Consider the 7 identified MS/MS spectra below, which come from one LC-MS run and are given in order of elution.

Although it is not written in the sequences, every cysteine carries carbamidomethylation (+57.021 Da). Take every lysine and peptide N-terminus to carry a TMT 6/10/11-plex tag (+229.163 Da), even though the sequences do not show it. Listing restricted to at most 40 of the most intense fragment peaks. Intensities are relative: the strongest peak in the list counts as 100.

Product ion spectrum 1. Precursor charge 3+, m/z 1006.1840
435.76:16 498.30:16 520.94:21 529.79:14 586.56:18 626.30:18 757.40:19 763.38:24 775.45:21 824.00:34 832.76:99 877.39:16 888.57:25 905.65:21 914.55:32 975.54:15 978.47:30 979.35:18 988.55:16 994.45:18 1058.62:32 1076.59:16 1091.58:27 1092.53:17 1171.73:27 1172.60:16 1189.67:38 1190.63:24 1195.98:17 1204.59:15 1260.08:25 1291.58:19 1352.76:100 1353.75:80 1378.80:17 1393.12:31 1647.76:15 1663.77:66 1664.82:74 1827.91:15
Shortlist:
1. QQSTTLSTLYPSTSSLLTNHQHEGR isolated at M+1: probable
2. QQSTTLSTLYPSTSSLLTN[Deamidated]HQHEGR: outside chance
Explained intensity: 80% | Backbone bonds with an ion: 16 of 24 | Protein's organism: Homo sapiens
Interpreted peaks for the first candidate:
1352.76	b10
832.76	y15++
1353.75	b10 iso1
1664.82	y15 iso1
1663.77	y15
1189.67	b9
1058.62	b8-H2O
1393.12	b23++
978.47	y8
1091.58	y9
1171.73	y21++ or b9-H2O
888.57	b6
1260.08	b21++
763.38	y6
1190.63	b9 iso1
775.45	b5
757.40	b5-H2O
1291.58	y11
979.35	y8 iso1
626.30	y5
1092.53	y9 iso1
1378.80	y12
1195.98	b20++
498.30	y4
1076.59	b8
877.39	y7
1204.59	y10
975.54	b7

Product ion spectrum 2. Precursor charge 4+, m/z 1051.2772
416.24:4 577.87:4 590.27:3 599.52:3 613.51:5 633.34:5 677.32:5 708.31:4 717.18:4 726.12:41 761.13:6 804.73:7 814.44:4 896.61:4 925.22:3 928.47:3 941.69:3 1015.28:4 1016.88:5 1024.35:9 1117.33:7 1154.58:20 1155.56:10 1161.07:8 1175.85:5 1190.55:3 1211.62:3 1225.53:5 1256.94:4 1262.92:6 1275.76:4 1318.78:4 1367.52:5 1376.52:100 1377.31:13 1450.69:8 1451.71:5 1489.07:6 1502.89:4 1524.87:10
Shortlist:
1. SSASAPPTLRPIISPSGPTWSTQSDPQAPENHSSSPGSR isolated at M+1: secure
Explained intensity: 77% | Backbone bonds with an ion: 17 of 38 | Protein's organism: Homo sapiens
Interpreted peaks:
1376.52	b25++
726.12	y14++
1154.58	y11
1155.56	y11 iso1
1024.35	b19++
1161.07	b21++
1450.69	y14
1117.33	b20++
1489.07	b27++
761.13	b13++
677.32	y7
633.34	b5
1451.71	y14 iso1
613.51	y12++
1225.53	y12
1318.78	b24++
577.87	y11++
896.61	b16++
814.44	y8
416.24	y4
925.22	b17++
1211.62	b22++
599.52	b10++
590.27	y6

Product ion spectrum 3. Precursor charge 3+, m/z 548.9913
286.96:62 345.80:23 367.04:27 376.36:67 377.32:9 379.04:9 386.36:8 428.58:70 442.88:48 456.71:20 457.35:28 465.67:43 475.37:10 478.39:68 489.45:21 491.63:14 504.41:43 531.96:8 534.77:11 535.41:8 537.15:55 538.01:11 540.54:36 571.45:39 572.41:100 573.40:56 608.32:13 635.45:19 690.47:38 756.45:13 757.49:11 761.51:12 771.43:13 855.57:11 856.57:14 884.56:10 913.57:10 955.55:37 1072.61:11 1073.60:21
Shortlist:
1. GLQIDVGCPVK isolated at M+1: secure
Explained intensity: 42% | Backbone bonds with an ion: 6 of 10 | Protein's organism: Homo sapiens
Interpreted peaks:
572.41	y3
428.58	b6++
376.36	y1
286.96	y3++ or b1
537.15	b8++
367.04	y4++
456.71	b7++
756.45	b5
1072.61	b8
855.57	b6
475.37	y2
377.32	y1 iso1
379.04	b5++
386.36	y5-H2O++

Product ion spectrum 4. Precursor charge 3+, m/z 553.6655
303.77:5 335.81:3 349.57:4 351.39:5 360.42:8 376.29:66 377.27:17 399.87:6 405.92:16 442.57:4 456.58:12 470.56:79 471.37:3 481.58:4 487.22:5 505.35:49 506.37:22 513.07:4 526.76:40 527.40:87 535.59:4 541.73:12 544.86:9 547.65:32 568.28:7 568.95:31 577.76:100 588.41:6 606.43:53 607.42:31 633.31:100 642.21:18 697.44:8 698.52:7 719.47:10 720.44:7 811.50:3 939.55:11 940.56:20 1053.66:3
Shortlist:
1. EPIQLEITEK isolated at M+1: secure
Explained intensity: 61% | Backbone bonds with an ion: 6 of 9 | Protein's organism: Homo sapiens
Interpreted peaks:
577.76	b8++
470.56	b6++
376.29	y1
606.43	y3
505.35	y2
526.76	b7++
547.65	parent-H2O+++
506.37	y2 iso1
642.21	b9++
377.27	y1 iso1
405.92	b5++
939.55	b6
719.47	y4
697.44	b4
360.42	y4++
568.28	b8-H2O++
588.41	y3-H2O
303.77	y3++
481.58	y6++

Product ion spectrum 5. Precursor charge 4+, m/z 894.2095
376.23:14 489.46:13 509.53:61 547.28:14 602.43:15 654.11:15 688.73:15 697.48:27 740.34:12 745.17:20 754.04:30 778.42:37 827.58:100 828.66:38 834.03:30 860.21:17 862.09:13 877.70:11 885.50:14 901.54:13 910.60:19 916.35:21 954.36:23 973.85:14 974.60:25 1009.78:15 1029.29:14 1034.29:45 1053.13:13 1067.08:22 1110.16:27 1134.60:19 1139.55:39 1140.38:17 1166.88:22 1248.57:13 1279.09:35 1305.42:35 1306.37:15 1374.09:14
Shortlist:
1. EKWDCESICSTYSNLYNHPQLIK isolated at M+1: probable
Explained intensity: 74% | Backbone bonds with an ion: 17 of 22 | Protein's organism: Homo sapiens
Interpreted peaks:
827.58	y5
509.53	b4++
1034.29	y15++
828.66	y5 iso1
778.42	y11++
1279.09	y19++
1305.42	b17++
834.03	b9++
754.04	b8++
1110.16	b14++
697.48	b7++
954.36	y14++
1166.88	b15++
916.35	b18+++
910.60	y13++
860.21	y12++
654.11	b6++
1009.78	b12++
602.43	y3
1374.09	b18++
376.23	y1
489.46	y2
1053.13	b13++
901.54	y13-H2O++
1248.57	b16++
877.70	b10++

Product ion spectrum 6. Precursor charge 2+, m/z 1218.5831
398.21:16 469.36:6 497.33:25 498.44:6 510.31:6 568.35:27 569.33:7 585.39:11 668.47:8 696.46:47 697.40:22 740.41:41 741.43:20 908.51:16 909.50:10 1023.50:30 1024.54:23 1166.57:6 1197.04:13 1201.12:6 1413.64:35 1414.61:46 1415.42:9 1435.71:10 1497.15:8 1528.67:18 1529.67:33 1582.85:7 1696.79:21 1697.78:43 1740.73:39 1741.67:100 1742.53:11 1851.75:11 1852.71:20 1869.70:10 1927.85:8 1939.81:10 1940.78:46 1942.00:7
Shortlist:
1. PAVAQPDDTFYFDTEFTSR: probable
Explained intensity: 53% | Backbone bonds with an ion: 8 of 18 | Protein's organism: Homo sapiens
Interpreted peaks:
696.46	b5
740.41	y6
1740.73	y14
1413.64	y11
1023.50	b8
568.35	b4
497.33	b3
1024.54	b8 iso1
697.40	b5 iso1
1696.79	b13
741.43	y6 iso1
1528.67	y12
908.51	b7
398.21	b2
1851.75	y15-NH3
1939.81	y16
909.50	b7 iso1
668.47	a5
569.33	b4 iso1
498.44	b3 iso1
469.36	a3
510.31	y4

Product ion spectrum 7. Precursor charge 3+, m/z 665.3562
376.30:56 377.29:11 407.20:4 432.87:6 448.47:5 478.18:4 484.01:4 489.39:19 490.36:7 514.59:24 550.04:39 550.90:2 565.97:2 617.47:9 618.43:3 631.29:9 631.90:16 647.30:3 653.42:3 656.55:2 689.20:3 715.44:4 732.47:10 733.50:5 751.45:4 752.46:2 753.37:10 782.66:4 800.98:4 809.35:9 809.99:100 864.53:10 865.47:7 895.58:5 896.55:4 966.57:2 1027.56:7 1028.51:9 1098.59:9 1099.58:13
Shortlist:
1. DFQMLYAYDQLK isolated at M+1: secure
Explained intensity: 56% | Backbone bonds with an ion: 7 of 11 | Protein's organism: Homo sapiens
Interpreted peaks:
376.30	y1
550.04	b7++
514.59	b6++
489.39	y2
377.29	y1 iso1
732.47	y4
864.53	b5
1098.59	b7
809.35	b11++
617.47	y3
631.29	b8++
865.47	b5 iso1
1027.56	b6
490.36	y2 iso1
448.47	y5++
733.50	y4 iso1
895.58	y5
484.01	y6++
715.44	y4-NH3
618.43	y3 iso1
966.57	y6

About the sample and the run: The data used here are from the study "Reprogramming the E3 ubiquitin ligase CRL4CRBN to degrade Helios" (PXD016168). organism=Homo sapiens. Urea lysis, reduction/alkylation, methanol/chloroform precipitation, LysC/trypsin digestion, TMT 11-plex labelling, high-pH reversed-phase fractionation into 24 pooled fractions; nanoLC 190 min gradient on Orbitrap Fusion Lumos. Sample details: run type: fraction series; strain: Jurkat; material: cells; health: T-cell acute lymphoblastic leukemia cell line; time: 4 hours; tmt channels: vehicle (DMSO) x3, ALV1 1 µM, ALV2 1 µM; fraction: 9. The digesting enzyme was trypsin. Mass spectrometer Orbitrap Fusion Lumos, fragmentation CID. Fragment m/z values are accurate only to about 0.5.